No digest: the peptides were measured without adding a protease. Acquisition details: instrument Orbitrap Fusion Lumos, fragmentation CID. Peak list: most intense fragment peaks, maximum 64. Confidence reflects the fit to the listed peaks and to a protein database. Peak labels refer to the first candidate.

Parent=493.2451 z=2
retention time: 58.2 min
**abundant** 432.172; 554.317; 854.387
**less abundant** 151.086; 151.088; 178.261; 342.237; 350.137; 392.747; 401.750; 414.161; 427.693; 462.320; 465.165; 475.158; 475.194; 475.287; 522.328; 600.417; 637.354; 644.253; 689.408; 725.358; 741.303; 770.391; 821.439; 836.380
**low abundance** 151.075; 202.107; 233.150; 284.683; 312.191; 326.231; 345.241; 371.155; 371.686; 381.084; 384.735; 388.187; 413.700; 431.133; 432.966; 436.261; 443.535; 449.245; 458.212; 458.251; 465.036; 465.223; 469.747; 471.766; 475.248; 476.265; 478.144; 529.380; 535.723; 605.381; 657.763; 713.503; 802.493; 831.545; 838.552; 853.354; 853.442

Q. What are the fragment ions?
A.
- y3, 342.237
- y5, 554.317
- b4, 432.172
- b6, 644.253
- b7, 741.303
- b8, 854.387
- b4-H2O, 414.161
- b8-H2O, 836.380

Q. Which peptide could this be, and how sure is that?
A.
  NSTEPDPLL [highly likely, 90%]
  SNPDTEPLL [less likely, 5%]

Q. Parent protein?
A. Serine/threonine-protein phosphatase 6 regulatory subunit 3 (PPP6R3, Q5H9R7), residues 231 to 239.

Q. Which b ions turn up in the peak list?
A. b4, b6, b7 and b8.

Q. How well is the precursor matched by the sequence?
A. Using the theoretical m/z of 493.2455, one obtains an error of -0.8 ppm.

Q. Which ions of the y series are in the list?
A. y3 and y5.